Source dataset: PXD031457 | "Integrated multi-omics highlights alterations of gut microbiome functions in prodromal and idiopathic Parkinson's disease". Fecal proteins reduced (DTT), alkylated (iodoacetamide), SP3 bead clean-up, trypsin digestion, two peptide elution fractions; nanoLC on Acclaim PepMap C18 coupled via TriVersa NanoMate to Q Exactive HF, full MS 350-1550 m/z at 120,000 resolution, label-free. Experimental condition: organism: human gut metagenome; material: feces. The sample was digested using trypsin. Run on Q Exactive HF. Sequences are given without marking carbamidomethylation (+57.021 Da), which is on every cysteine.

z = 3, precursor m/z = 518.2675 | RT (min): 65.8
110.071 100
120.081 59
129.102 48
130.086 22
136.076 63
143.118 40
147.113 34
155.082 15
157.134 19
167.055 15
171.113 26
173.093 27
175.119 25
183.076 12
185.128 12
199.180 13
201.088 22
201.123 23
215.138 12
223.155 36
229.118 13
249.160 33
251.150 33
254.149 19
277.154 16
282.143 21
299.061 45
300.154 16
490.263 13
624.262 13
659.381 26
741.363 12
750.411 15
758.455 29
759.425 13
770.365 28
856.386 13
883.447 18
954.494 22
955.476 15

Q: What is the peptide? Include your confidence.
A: HLLSFVDNHDVTR (0.99)

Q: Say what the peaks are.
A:
| m/z | ion |
|---|---|
| 110.071 | immonium H |
| 120.081 | immonium F |
| 175.119 | y1 |
| 223.155 | a2 |
| 251.150 | b2 |
| 490.263 | y4 |
| 741.363 | y6 |
| 856.386 | y7 |

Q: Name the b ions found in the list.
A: b2.

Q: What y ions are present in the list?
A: y1, y4, y6 and y7.

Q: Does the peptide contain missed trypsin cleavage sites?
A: None were missed.

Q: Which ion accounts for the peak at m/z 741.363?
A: m/z 741.363: y6, the last 6 residues (NHDVTR), charge 1+.